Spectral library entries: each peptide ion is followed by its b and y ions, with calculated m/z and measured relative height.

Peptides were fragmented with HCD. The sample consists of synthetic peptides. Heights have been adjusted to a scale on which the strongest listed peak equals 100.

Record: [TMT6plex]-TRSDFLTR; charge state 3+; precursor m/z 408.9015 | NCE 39
<peaks>
175.119 = 59 = y1
244.163 = 16 = b2²⁺
276.167 = 29 = y2
287.679 = 4 = b3²⁺
331.218 = 8 = b1
345.193 = 100 = b4²⁺
389.251 = 29 = y3
418.727 = 26 = b5²⁺
447.743 = 2 = y7²⁺
475.269 = 9 = b6²⁺
487.319 = 2 = b2
525.793 = 6 = b7²⁺
536.319 = 39 = y4
651.346 = 7 = y5
689.378 = 2 = b4
738.378 = 7 = y6
836.446 = 2 = b5
</peaks>

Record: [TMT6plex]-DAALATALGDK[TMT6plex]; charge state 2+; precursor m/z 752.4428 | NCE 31
<peaks>
345.197 = 34 = b1
376.276 = 100 = y1
416.234 = 25 = b2
487.271 = 44 = b3
491.303 = 10 = y2
548.324 = 42 = y3
600.355 = 50 = b4
661.408 = 27 = y4
671.393 = 44 = b5
732.445 = 31 = y5
772.440 = 25 = b6
833.493 = 44 = y6
843.477 = 31 = b7
904.530 = 44 = y7
956.561 = 26 = b8
1013.583 = 9 = b9
1017.614 = 29 = y8
1088.651 = 19 = y9
1128.610 = 60 = b10
1159.688 = 19 = y10
</peaks>

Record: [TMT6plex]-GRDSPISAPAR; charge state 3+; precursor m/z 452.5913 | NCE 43
<peaks>
172.108 = 7 = y3²⁺
175.119 = 98 = y1
222.150 = 21 = b2²⁺
246.156 = 6 = y2
279.664 = 63 = b3²⁺
287.192 = 5 = b1
323.180 = 14 = b4²⁺
343.209 = 39 = y3
356.211 = 1 = y7²⁺
371.706 = 9 = b5²⁺
414.246 = 65 = y4
428.248 = 18 = b6²⁺
443.293 = 1 = b2
471.764 = 57 = b7²⁺
501.278 = 100 = y5
507.283 = 30 = b8²⁺
555.809 = 7 = b9²⁺
558.320 = 6 = b3
591.327 = 7 = b10²⁺
614.362 = 22 = y6
645.352 = 3 = b4
711.415 = 27 = y7
742.405 = 2 = b5
798.447 = 15 = y8
913.474 = 4 = y9
942.521 = 4 = b7
1013.558 = 2 = b8
</peaks>

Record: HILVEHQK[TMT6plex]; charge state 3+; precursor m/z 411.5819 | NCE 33
<peaks>
251.150 = 58 = b2
252.671 = 3 = y2²⁺
321.200 = 62 = y3²⁺
364.234 = 17 = b3
365.206 = 11 = b6²⁺
376.276 = 99 = y1
385.722 = 15 = y4²⁺
429.235 = 3 = b7²⁺
435.256 = 16 = y5²⁺
463.303 = 20 = b4
491.798 = 52 = y6²⁺
504.334 = 100 = y2
548.340 = 19 = y7²⁺
592.345 = 30 = b5
641.393 = 21 = y3
729.404 = 3 = b6
770.436 = 16 = y4
869.504 = 3 = y5
</peaks>

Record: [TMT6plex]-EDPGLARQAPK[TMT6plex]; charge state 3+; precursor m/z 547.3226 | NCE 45
<peaks>
237.168 = 5 = y2²⁺
359.213 = 24 = b1
376.276 = 22 = y1
450.285 = 3 = y6²⁺
473.328 = 57 = y2
474.240 = 100 = b2
484.772 = 5 = b7²⁺
535.338 = 1 = y8²⁺
544.366 = 14 = y3
548.801 = 1 = b8²⁺
583.864 = 64 = y9²⁺
628.314 = 31 = b4
641.377 = 2 = y10²⁺
672.424 = 7 = y4
741.398 = 16 = b5
812.435 = 6 = b6
</peaks>